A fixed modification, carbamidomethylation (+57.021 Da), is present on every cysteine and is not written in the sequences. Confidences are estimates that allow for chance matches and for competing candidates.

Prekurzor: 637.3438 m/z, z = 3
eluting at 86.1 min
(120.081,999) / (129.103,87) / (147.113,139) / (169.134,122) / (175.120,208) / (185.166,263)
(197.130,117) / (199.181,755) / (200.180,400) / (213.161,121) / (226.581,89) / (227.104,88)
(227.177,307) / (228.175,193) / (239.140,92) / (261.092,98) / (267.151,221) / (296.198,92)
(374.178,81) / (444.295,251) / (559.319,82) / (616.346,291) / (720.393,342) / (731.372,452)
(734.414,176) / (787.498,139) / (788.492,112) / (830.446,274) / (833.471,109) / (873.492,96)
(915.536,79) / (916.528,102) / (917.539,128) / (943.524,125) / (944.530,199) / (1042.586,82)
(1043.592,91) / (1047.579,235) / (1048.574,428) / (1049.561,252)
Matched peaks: 120.081 imm. F, 175.120 y1, 267.151 a2, 296.198 internal-PVV, 444.295 y4, 559.319 y5, 616.346 y6, 731.372 y7, 830.446 y8, 943.524 y9, 1042.586 y10, 1043.592 y10 M+1
Peptide matches:
1. FFETFPVVLVDGDGIVR	secure
Modified residues: none; Share of listed intensity explained: 37%; Bond coverage: 8 of 16; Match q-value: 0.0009; Protein: Photosystem II CP47 reaction center protein (psbB, P56777); Protein positions: 362-378; Specificity: one end was not made by the enzyme

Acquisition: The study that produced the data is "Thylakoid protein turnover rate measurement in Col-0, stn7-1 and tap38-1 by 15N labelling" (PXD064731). Organism(s): Arabidopsis thaliana. Conditions of this sample: strain: Col-0; genotype: wild type; treatment: 15N metabolic labelling. The sample was digested using trypsin. Note that the data were acquired on Orbitrap Exploris 240 with HCD fragmentation.